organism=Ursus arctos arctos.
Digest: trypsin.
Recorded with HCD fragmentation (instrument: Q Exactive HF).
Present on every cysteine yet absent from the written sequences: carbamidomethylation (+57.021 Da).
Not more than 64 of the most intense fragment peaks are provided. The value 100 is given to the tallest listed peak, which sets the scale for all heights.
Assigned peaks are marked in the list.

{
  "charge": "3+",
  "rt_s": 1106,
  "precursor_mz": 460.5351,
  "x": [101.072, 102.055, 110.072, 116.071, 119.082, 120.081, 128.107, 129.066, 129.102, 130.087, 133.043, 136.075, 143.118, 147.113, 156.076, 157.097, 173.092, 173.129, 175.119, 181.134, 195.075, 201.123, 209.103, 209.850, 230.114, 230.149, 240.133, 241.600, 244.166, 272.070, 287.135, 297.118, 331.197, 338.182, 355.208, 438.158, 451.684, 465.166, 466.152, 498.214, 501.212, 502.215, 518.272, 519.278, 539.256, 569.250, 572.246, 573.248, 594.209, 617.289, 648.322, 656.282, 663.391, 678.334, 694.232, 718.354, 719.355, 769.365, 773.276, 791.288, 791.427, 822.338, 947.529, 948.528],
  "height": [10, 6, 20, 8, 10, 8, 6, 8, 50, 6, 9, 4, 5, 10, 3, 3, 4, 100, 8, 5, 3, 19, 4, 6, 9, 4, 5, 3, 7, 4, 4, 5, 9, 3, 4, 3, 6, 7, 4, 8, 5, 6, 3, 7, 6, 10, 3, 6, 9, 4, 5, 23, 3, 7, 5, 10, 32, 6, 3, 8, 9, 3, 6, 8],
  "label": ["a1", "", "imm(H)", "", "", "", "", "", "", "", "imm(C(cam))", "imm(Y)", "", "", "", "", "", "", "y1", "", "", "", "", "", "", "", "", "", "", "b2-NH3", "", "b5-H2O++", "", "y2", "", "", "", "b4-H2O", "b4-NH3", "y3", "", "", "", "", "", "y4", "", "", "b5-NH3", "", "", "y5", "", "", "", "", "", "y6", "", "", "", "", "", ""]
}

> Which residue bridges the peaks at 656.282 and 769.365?
Delta = 113.083; match: leucine or isoleucine (L/I) (residue mass 113.084).

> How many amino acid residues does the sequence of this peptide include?
11 residues in total.

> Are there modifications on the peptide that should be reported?
No modifications to list.

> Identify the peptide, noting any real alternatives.
QCGHQISACYR
Estimated probability: 0.99

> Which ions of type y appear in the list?
y1, y2, y3, y4, y5 and y6.